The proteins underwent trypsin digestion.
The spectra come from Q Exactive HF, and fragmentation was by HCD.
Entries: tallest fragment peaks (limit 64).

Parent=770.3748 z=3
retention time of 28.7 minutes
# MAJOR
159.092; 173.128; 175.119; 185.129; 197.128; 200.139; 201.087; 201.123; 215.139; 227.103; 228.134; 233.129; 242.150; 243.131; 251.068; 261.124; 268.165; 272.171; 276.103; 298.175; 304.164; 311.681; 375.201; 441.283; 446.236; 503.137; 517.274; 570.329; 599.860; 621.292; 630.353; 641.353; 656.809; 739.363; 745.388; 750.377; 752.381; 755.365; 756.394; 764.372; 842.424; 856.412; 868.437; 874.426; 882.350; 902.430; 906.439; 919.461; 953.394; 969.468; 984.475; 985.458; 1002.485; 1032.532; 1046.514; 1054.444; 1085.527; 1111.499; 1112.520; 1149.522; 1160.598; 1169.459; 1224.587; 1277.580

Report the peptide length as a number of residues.
Length: 20 residues.

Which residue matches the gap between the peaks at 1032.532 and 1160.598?
Observed difference: 128.066. Matching residue: glutamine (Q). Residue mass: 128.059.

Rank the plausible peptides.
- AKQLEADYLQM[Oxidation]QEDLAAAER	99%

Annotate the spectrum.
175.119 (y1), 304.164 (y2), 375.201 (y3), 446.236 (y4), 517.274 (y5), 630.353 (y6), 745.388 (y7), 874.426 (y8), 1002.485 (y9), 1149.522 (y10), 1277.580 (y11), 200.139 (b2), 441.283 (b4), 570.329 (b5), 756.394 (b7), 919.461 (b8), 1032.532 (b9), 1160.598 (b10), 856.412 (y8-H2O), 984.475 (y9-H2O), 985.458 (y9-NH3), 1085.527 (y10-CH4SO), 739.363 (b7-NH3), 902.430 (b8-NH3), 764.372 (precursor-H2O+++), 185.129 (internal LA), 201.087 (internal EA), 242.150 (internal QL), 276.103 (internal QM[Oxidation])